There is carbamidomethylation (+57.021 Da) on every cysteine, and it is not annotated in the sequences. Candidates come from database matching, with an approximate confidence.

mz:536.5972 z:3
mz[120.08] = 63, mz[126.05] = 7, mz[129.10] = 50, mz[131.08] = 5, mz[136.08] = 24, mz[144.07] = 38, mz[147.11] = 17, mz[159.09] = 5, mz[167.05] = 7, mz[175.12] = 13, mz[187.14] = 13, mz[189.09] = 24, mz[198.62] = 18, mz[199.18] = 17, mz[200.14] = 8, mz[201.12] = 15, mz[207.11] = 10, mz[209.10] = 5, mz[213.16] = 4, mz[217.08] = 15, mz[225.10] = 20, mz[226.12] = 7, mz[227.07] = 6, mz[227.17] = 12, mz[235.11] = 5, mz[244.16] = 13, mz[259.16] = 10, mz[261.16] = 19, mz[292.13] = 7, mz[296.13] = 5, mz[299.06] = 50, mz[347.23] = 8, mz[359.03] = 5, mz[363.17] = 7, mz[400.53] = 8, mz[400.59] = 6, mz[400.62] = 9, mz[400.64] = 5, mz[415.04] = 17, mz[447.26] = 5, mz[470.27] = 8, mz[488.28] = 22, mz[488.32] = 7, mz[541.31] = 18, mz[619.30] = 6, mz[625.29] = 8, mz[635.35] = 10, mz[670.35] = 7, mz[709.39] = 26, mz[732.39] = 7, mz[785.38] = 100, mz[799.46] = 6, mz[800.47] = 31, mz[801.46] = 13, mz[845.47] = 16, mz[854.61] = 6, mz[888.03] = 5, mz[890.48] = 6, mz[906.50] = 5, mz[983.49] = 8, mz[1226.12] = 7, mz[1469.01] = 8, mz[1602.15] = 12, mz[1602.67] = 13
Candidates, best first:
#1 DTISHAFNSFNINK: 90%
Modifications: none
Precursor mass error: -2.6 ppm
Backbone bonds with an ion: 6 of 13
Source protein: Rab GDP dissociation inhibitor (G4VC26)
Residues: 169-182
Protein's organism: Schistosoma mansoni
Measured neutral mass: 1606.770 Da
Stretches of unproven order: D1-T2, I3-A6, F7-S9, N11-I12
Fragment assignments: 120.08 imm. F, 129.10 y1-H2O, 189.09 a2, 488.28 y4, 261.16 y2, 147.11 y1, 217.08 b2, 635.35 y5, 983.49 y8, 625.29 b6, 470.27 y4-H2O, 296.13 SHA internal, 131.08 y2²⁺

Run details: The sample under study is from Schistosoma mansoni. Recorded for this sample: material: esophageal fragment of adult worm; time: adult, 45 days after mouse infection. Protein cleavage by trypsin. Measurements were performed with Q Exactive HF as the instrument.